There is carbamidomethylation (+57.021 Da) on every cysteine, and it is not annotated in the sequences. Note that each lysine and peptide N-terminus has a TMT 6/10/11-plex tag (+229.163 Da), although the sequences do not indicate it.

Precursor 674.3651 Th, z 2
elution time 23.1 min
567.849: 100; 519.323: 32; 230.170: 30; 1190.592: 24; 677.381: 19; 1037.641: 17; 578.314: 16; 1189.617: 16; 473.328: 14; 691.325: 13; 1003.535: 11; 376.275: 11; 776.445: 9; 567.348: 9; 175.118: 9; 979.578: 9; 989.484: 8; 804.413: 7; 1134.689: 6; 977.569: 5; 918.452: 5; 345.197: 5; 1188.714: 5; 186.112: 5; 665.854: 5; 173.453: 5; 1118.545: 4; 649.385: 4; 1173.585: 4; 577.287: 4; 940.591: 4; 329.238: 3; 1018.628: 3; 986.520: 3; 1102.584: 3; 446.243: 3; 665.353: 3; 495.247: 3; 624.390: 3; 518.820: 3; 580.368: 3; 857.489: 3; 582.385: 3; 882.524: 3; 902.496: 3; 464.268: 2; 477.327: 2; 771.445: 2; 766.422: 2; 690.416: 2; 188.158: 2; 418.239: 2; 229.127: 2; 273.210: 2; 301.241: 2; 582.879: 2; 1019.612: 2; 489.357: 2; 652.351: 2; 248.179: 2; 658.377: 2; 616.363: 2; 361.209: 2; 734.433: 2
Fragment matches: 175.12 -> y1 | 771.45 -> y7 | 902.50 -> y8 | 1003.54 -> y9 | 345.20 -> b1 | 446.24 -> b2 | 577.29 -> b3 | 691.33 -> b4 | 804.41 -> b5 | 918.45 -> b6 | 989.48 -> b7 | 1102.58 -> b8 | 229.13 -> y2-NH3 | 986.52 -> y9-NH3 | 665.35 -> p-H2O²⁺ | 665.85 -> p-NH3²⁺ | 230.17 -> intact tag
Likeliest peptide: DTMNINALAR - 99%
Share of listed intensity explained: 24%
Observed mass: 1346.716 Da

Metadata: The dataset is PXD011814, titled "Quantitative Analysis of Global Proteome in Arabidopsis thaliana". Sample species: Arabidopsis thaliana. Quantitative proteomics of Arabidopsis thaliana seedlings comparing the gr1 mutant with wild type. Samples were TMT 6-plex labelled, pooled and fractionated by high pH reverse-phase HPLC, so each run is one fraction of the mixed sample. Conditions of this sample: material: seedling. Proteolytic enzyme: trypsin. Mass spectrometer: Q Exactive. Fragmentation method: HCD.